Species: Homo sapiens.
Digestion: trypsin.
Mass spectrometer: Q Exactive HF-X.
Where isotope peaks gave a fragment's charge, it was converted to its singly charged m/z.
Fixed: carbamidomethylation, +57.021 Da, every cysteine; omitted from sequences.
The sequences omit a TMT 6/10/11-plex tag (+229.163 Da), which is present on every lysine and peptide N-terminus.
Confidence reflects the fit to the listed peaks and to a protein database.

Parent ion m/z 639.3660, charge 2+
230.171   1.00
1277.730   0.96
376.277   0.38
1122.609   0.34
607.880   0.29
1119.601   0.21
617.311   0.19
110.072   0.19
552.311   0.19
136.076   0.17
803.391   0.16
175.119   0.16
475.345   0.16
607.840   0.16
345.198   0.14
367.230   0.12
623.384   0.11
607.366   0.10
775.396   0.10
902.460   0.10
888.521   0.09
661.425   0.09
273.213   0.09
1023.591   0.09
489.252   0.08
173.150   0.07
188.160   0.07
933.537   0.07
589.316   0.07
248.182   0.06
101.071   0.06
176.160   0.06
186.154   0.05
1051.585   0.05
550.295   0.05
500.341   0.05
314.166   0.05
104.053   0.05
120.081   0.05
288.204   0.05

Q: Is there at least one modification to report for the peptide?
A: Yes, record deamidation on N1.

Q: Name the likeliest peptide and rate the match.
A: N[Deamidated]GSQWVK (firm)

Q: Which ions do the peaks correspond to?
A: y1 (376.277) | y2 (475.345) | y3 (661.425) | y6 (933.537) | b1 (345.198) | b3 (489.252) | b4 (617.311) | b5 (803.391) | b6 (902.460) | a4 (589.316) | a5 (775.396) | p (1277.730) | imm(Q) (101.071) | intact tag (230.171)

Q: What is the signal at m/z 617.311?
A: m/z 617.311 corresponds to b4, i.e. the first 4 residues (NGSQ), charge 1+.

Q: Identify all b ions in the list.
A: b1, b3, b4, b5 and b6.

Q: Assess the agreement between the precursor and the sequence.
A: Expected m/z 639.3663; deviation -0.5 ppm.

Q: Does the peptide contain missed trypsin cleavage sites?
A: No missed sites.